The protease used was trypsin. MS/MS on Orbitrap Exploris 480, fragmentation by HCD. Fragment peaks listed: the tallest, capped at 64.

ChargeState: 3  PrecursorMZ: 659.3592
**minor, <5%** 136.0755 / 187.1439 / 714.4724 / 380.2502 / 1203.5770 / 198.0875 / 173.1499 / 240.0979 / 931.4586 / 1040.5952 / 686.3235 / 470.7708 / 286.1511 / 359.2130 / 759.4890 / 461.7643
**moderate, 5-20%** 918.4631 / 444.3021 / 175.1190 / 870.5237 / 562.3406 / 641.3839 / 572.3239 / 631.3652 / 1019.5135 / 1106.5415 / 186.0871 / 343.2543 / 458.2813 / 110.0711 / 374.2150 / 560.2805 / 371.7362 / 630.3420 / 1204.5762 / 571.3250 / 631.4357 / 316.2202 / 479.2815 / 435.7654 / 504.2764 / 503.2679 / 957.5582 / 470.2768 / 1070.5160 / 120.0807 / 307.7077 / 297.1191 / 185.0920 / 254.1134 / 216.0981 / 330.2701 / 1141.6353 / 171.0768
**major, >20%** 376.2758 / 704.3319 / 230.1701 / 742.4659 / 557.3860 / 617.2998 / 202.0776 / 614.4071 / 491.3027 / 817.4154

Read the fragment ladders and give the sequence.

The precursor's neutral mass is 1975.056 Da, given m/z 659.3592 and charge 3+.

y-ion ladder, read starting at the C-terminus, from H2O plus a proton (19.018):
y1 175.1190: +156.1012 = R
y3 374.2150: +199.0960 = a gap that fits A + Q (order open)
y 560.2805: +186.0655 = a gap that fits W, or A + D, or E + G (order open)
y 617.2998: +57.0193 = G
y 704.3319: +87.0321 = S
y 817.4154: +113.0835 = L/I
y 918.4631: +101.0477 = T
y 1019.5135: +101.0504 = T
y 1106.5415: +87.0280 = S
Final y -> MH+: 869.52 = a gap, not read here

b series, N-terminal residue first, counted from a proton (1.007):
b1 343.2543: +342.2470 = L/I with the terminal +229.16
b2 444.3021: +101.0478 = T
b3 557.3860: +113.0839 = L/I
b4 614.4071: +57.0211 = G
b5 742.4659: +128.0588 = Q
b6 870.5237: +128.0578 = Q
b7 957.5582: +87.0345 = S

So far the sequence reads [TMT6plex]-LTLGQQSTTLSG<186.0655><199.0960>R, with masses in place of the unread parts. L = Leu or Ile.

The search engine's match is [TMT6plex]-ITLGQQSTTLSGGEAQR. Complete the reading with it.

- GE: calculated 186.064, observed 186.0655
- AQ: calculated 199.096, observed 199.0960
The peptide's calculated mass is 1975.054 Da.

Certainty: high, 99%
Matched peaks: 175.1190 (y1) | 186.0871 (int(GQ)) | 198.0875 (int(QS-H2O)) | 216.0981 (int(QS)) | 230.1701 (tag ion) | 286.1511 (y2-NH3) | 343.2543 (b1) | 374.2150 (y3) | 444.3021 (b2) | 557.3860 (b3) | 560.2805 (y5) | 614.4071 (b4) | 617.2998 (y6) | 686.3235 (y7-H2O) | 704.3319 (y7) | 714.4724 (a5) | 742.4659 (b5) | 817.4154 (y8) | 870.5237 (b6) | 918.4631 (y9) | 957.5582 (b7) | 1019.5135 (y10) | 1040.5952 (b8-H2O) | 1106.5415 (y11) | 1141.6353 (b9-H2O)